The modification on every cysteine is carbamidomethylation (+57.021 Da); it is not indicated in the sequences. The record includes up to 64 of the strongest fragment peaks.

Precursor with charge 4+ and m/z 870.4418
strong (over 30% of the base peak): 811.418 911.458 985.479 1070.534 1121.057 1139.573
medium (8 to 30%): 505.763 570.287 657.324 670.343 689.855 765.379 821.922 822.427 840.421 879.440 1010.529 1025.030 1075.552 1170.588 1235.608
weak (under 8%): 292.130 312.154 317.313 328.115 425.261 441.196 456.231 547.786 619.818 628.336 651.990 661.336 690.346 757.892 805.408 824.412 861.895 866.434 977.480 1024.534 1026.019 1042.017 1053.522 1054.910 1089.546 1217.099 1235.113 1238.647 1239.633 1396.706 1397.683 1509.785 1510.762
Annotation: {"y3 +IHR": 425.261, "y12^2+": 765.379, "y13^2+ +I": 821.922, "y14^2+ +D": 879.440, "y16^2+ +PD": 985.479, "y16^3+": 657.324, "y17^2+ +L": 1042.017, "y18^2+ +G": 1070.534, "y19^2+ +T": 1121.057, "y20^2+ +V": 1170.588, "y21^2+ +E": 1235.113, "b5": 628.336, "b7 +PD": 840.421, "b8 +A": 911.458, "b8^2+": 456.231, "b9 +V": 1010.529, "b9^2+": 505.763, "b10 +E": 1139.573, "b10^2+": 570.287, "b11 +V": 1238.647, "b11^2+": 619.818, "b12^2+ +T": 670.343, "b13 +G": 1396.706, "b14 +L": 1509.785, "b12-H2O^2+": 661.336, "b13-H2O^2+": 689.855, "b13-NH3^2+": 690.346, "internal-PDD": 328.115, "internal-LPDD": 441.196, "y13^2+ isotope": 822.427, "y21^2+ isotope": 1235.608}
Candidate sequences: {"(+43.01)-LIRDSPDAVEVTGLPDDIPFRNPNTYDIHR": 0.90}
Modified residues: carbamylation on the N-terminus
Calculated mass: 3477.7277 Da
Explained intensity: 79%
Cleavages seen: 13 of 29
Protein match: General transcription factor II-I repeat domain-containing protein 1 (GTF2IRD1, Q9UHL9)
Protein's organism: Homo sapiens

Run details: The biological material was derived from Homo sapiens. Proteins were digested with trypsin. Fragmented using HCD.